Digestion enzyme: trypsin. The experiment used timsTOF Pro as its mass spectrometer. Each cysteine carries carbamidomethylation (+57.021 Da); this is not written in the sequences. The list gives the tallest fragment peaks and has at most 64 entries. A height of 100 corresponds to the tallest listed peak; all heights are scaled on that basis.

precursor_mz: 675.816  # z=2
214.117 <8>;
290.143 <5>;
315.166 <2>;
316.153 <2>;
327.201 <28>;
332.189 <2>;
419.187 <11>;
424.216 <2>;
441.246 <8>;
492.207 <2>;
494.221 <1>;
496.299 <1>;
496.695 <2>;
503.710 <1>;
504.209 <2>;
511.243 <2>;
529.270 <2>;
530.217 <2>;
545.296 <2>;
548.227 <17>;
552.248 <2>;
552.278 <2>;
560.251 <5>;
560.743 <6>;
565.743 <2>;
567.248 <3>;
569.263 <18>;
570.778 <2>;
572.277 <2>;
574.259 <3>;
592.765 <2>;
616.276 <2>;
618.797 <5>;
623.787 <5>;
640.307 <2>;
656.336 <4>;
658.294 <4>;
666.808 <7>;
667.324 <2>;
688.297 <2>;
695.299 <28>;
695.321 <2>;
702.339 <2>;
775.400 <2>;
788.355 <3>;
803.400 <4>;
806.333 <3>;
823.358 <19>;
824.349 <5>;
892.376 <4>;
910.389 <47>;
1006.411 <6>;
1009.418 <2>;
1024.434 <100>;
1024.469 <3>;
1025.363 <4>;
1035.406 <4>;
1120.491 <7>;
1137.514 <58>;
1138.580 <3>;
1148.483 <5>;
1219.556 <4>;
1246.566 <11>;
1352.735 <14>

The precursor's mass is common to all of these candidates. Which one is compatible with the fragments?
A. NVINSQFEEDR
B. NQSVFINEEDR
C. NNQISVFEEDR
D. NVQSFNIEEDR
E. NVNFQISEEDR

Candidate A.

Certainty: 0.99
Peak identities: 214.12 -> b2, 290.14 -> y2, 315.17 -> internal-INS, 327.20 -> b3, 419.19 -> y3, 424.22 -> b4-NH3, 441.25 -> b4, 492.21 -> internal-SQFE, 503.71 -> y8-H2O 2+, 504.21 -> y8-NH3 2+, 511.24 -> b5-NH3, 530.22 -> y4-H2O, 548.23 -> y4, 560.25 -> y9-H2O 2+, 560.74 -> y9-NH3 2+, 569.26 -> y9 2+, 618.80 -> y10 2+, 656.34 -> b6, 666.81 -> p-H2O 2+, 695.30 -> y5, 803.40 -> b7, 806.33 -> y6-NH3, 823.36 -> y6, 892.38 -> y7-H2O, 910.39 -> y7, 1006.41 -> y8-H2O, 1024.43 -> y8, 1120.49 -> y9-NH3, 1137.51 -> y9, 1219.56 -> y10-NH3